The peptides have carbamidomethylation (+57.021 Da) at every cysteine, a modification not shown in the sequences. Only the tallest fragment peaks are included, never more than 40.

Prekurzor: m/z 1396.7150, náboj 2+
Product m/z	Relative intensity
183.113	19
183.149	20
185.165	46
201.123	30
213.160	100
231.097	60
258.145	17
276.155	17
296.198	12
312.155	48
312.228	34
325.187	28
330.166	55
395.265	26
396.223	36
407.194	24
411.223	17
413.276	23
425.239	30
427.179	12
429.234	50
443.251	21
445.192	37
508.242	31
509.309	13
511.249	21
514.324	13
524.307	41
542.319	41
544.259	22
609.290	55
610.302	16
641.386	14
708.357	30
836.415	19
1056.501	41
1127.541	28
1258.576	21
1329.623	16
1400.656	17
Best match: VIVTEVDPINALQAAMAGYQVTTMEK
Reliability: confident
Elemental formula: C122H202N30O40S2; Calculated mass: 2791.4136 Da; Matched intensity: 90%; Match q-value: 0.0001; From protein: Adenosylhomocysteinase (cys-18, V5INR2); Residues: 242-267; Precursor neutral mass: 2791.415 Da; Stretches of unproven order: V1-I2, D7-Q13, G18-Y19, E25-K26
Fragment assignments:
- b2+, 213.160
- internal-TE, 231.097
- y5+, 609.290
- internal-VTE, 330.166
- internal-VTEV, 429.234
- internal-VDP, 312.155
- a2+, 185.165
- b5+, 542.319
- y9+, 1056.501
- b5-H2O+, 524.307
- internal-TEVD, 445.192
- internal-PINA, 396.223
- b3+, 312.228
- y4+, 508.242
- internal-VDPI, 425.239
- y6+, 708.357
- internal-VT, 201.123
- y10+, 1127.541
- internal-PIN, 325.187
- b4-H2O+, 395.265
- y3+, 407.194
- b4+, 413.276
- internal-IVTE, 443.251
- y11+, 1258.576
- internal-VT-H2O, 183.113
- y7+, 836.415
- y2+, 276.155
- y13+, 1400.656
- y2-H2O+, 258.145
- y12+, 1329.623
- b6+, 641.386
- a5+, 514.324
- internal-PINAL, 509.309

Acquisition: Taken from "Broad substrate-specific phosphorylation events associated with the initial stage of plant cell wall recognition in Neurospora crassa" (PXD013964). Taxon: Neurospora crassa. Experimental condition: strain: FGSC 2489; genotype: wild type; medium: Vogel's salts, pre-grown on 2% sucrose; treatment: glucomannodextrins; dose: 2 mM; time: 2 minute. The peptides come from proteins digested with trypsin. Measured on Q Exactive.